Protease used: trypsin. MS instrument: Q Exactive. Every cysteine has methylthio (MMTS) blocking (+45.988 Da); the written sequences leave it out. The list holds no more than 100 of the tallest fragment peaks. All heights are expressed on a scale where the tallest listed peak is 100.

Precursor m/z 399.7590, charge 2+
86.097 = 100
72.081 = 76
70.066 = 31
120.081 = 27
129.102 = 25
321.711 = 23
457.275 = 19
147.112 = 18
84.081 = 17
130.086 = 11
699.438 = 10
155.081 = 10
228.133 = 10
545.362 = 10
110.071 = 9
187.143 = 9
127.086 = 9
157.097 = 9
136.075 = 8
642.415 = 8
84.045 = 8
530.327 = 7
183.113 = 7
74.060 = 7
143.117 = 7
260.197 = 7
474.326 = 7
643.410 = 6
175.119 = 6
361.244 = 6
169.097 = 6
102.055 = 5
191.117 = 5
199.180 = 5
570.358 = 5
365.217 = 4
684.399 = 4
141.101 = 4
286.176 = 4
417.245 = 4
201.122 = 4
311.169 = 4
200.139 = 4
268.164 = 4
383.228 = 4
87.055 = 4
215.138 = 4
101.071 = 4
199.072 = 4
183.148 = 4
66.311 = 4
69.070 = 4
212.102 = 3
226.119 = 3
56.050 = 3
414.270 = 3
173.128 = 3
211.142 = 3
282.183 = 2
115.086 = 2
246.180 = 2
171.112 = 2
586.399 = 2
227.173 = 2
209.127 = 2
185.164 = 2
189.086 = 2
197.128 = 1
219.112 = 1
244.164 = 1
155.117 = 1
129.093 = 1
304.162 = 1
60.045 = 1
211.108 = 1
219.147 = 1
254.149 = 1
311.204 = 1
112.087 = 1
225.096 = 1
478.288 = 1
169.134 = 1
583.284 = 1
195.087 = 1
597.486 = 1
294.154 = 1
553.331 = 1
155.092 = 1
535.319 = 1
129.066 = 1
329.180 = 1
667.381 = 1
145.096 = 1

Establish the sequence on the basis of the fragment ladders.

Given a precursor m/z of 399.7590 and a charge of 2+, the neutral mass equals 797.503 Da.

Stepping through the y ions from the C-terminus, beginning from water plus a proton (19.018):
y1 147.112: +128.094 = K
y2 260.197: +113.085 = L/I
y3 361.244: +101.047 = T
y4 474.326: +113.082 = L/I
y5 545.362: +71.036 = A
y6 642.415: +97.053 = P
y7 699.438: +57.023 = G
Remainder from the last y ion to MH+: 99.07 = V

In the b series, reading runs from the N-terminus and begins at a proton (1.007):
b 157.097: +156.090 = possibly R, or G + V
b 254.149: +97.052 = P

The assignment is VGPAITLK, and calculation gives its mass as 797.501 Da. The masses do not tell L from I, so that choice is not read from the ladders.

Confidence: 99%
Interpreted peaks: imm. P at 70.066; imm. V at 72.081; imm. T at 74.060; imm. K-NH3 at 84.081; imm. L/I at 86.097; internal-GP-CO at 127.086; a(2) at 129.102; y(1)-NH3 at 130.086; internal-PA-CO at 141.101; y(1) at 147.112; internal-GP at 155.081; b(2) at 157.097; internal-PA at 169.097; internal-IT-CO at 187.143; internal-IT-H2O at 197.128; internal-IT at 215.138; internal-GPA at 226.119; b(3) at 254.149; y(2) at 260.197; internal-AIT-H2O at 268.164; internal-AIT at 286.176; y(6)²⁺ at 321.711; y(3) at 361.244; internal-PAIT at 383.228; y(4) at 474.326; y(5) at 545.362; y(6) at 642.415; y(7) at 699.438